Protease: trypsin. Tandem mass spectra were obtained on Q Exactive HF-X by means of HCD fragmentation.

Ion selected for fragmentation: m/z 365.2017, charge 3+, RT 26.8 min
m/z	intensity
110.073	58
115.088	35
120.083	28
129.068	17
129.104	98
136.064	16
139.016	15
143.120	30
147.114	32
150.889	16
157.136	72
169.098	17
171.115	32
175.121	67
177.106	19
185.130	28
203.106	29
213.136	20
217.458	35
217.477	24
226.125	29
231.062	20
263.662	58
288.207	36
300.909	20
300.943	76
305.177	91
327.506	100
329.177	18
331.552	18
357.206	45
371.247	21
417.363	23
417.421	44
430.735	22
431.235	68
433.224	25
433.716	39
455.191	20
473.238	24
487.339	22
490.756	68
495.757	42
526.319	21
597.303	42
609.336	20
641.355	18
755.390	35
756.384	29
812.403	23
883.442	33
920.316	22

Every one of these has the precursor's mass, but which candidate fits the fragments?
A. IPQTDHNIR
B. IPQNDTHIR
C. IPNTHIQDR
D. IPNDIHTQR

Answer: B
Counting the matched b and y ions gives 5 for A, 8 for B, 3 for C and 3 for D.

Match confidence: very strong
Peak annotations: y8³⁺ 327.506 | y8²⁺ 490.756 | y1 175.121 | y4²⁺ 263.662 | imm. H 110.073 | y7-NH3²⁺ 433.716 | y2 288.207 | y6 755.390 | y7 883.442 | y7-H2O²⁺ 433.224 | y4 526.319 | PQND internal 455.191 | y3²⁺ 213.136